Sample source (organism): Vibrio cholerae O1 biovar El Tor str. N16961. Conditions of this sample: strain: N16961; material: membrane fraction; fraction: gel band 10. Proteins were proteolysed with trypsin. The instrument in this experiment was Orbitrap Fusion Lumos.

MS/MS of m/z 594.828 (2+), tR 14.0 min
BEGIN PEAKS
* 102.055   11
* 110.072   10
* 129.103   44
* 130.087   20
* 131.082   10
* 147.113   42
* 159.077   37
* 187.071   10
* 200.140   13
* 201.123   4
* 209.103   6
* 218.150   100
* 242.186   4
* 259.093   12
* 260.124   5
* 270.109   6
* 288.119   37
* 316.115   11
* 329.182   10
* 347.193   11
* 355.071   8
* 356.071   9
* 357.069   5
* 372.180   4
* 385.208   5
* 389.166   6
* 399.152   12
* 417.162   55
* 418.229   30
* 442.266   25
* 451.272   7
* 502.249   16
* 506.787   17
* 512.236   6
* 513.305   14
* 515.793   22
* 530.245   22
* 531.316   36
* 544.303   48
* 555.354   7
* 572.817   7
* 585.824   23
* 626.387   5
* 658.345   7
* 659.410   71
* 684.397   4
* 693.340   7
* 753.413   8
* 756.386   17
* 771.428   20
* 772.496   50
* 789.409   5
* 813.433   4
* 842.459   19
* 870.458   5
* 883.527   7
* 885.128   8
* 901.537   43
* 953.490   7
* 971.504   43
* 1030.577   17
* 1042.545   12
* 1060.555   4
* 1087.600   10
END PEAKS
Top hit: TGEEIKIAEAK
Confidence: almost certain
Close rivals: nothing close
PTMs: none
Chemical formula: C51H89N13O19
Explained intensity: 90%
Protein's organism: Vibrio cholerae
Measured neutral mass: 1187.641 Da
Annotated peaks: 102.06 = immonium E | 129.10 = y1-H2O | 130.09 = y1-NH3 | 131.08 = a2 | 147.11 = y1 | 159.08 = b2 | 187.07 = int. GE | 200.14 = y2-H2O | 201.12 = y2-NH3 | 218.15 = y2 | 242.19 = int. IK | 259.09 = int. EE | 260.12 = a3 | 270.11 = b3-H2O | 288.12 = b3 | 316.12 = int. GEE | 329.18 = y3-H2O | 347.19 = y3 | 372.18 = int. EEI | 385.21 = int. IAEA | 389.17 = a4 | 399.15 = b4-H2O | 417.16 = b4 | 418.23 = y4 | 442.27 = y8-H2O(2+) | 451.27 = y8(2+) | 502.25 = a5 | 506.79 = y9-H2O(2+) | 512.24 = b5-H2O | 513.31 = y5-H2O | 515.79 = y9(2+) | 530.25 = b5 | 531.32 = y5 | 544.30 = y10(2+) | 585.82 = precursor-H2O(2+) | 658.35 = b6 | 659.41 = y6 | 753.41 = b7-H2O | 771.43 = b7 | 772.50 = y7 | 842.46 = b8 | 883.53 = y8-H2O | 901.54 = y8 | 953.49 = b9-H2O | 971.50 = b9 | 1030.58 = y9 | 1042.55 = b10 | 1087.60 = y10